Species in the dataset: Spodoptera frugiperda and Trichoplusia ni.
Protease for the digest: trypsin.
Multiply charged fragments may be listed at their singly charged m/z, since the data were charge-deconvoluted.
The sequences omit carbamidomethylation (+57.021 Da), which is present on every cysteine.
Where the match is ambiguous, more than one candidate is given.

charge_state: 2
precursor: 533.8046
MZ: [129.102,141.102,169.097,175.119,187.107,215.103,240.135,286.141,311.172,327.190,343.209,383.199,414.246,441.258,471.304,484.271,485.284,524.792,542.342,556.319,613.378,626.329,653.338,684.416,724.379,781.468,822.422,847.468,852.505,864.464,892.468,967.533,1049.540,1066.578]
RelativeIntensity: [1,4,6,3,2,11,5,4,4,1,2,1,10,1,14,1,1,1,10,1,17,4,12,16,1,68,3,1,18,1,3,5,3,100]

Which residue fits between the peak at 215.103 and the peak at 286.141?
The gap comes to 71.038. The residue that fits is alanine (A), residue mass 71.037.

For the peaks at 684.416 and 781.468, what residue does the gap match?
Taking the difference yields 97.052, in agreement with proline (P), residue mass 97.053.

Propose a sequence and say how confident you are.
VDAPAAAPARK (prob. 99%)

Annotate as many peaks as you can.
y4 (471.304); y5 (542.342); y6 (613.378); y7 (684.416); y8 (781.468); y9 (852.505); y10 (967.533); y10^2+ (484.271); b2 (215.103); b3 (286.141); y1-18 (129.102); a2 (187.107); int AP-28 (141.102); int AP (169.097); int APA (240.135); int APAA (311.172)

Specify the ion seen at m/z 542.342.
At m/z 542.342: y5, corresponding to the last 5 residues (APARK), charge 1+.

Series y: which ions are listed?
y4, y5, y6, y7, y8, y9 and y10.

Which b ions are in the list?
b2 and b3.